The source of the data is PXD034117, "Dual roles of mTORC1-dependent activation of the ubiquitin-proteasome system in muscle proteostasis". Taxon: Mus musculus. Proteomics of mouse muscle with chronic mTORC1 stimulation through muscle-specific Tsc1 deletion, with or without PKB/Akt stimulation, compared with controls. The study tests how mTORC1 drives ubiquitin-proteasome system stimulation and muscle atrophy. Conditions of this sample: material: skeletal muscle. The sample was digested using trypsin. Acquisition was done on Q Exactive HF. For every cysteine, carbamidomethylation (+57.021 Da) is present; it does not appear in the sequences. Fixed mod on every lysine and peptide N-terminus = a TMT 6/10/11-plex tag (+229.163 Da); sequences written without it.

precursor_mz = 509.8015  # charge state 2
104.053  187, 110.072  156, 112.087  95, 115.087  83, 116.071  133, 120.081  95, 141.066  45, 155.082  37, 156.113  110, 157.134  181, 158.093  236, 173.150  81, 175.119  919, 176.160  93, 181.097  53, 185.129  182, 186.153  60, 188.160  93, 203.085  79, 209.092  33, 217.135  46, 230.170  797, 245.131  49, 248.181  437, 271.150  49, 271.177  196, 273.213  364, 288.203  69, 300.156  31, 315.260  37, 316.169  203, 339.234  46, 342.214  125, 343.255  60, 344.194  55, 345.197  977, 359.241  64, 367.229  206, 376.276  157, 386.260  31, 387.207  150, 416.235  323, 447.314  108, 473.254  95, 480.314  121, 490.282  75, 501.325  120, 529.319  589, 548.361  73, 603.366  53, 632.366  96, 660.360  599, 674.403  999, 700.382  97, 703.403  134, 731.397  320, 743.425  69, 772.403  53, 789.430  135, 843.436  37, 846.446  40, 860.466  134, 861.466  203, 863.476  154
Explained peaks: {"y6": 674.403, "b1": 345.197, "y1": 175.119, "intact tag": 230.170, "b4": 660.360, "b3": 529.319, "b2": 416.235, "b5": 731.397, "y1-NH3": 158.093, "internal-AIM": 316.169, "y2-NH3": 271.177, "imm M": 104.053, "internal-AI": 185.129, "internal-AI-CO": 157.134, "internal-AIMA": 387.207, "a5": 703.403, "y3-NH3": 342.214, "a3": 501.325, "a4": 632.366, "y4-NH3": 473.254, "imm R-NH3": 112.087, "internal-MA": 203.085, "y4": 490.282, "y2": 288.203, "y3": 359.241, "y5": 603.366, "internal-IM": 245.131, "internal-IM-CO": 217.135}
Suggested sequence: N[Deamidated]AIMAIR
How sure: fairly confident
Other contenders: N[Deamidated]ALMAIR [doubtful]
The sequence fits with Ile and with Leu.
Mods: deamidation on N1
Molecular formula: C41[13C]4H80N11[15N]O12S
Precursor error: +4.0 ppm
Precursor neutral mass: 1017.588 Da
Order taken from the database: none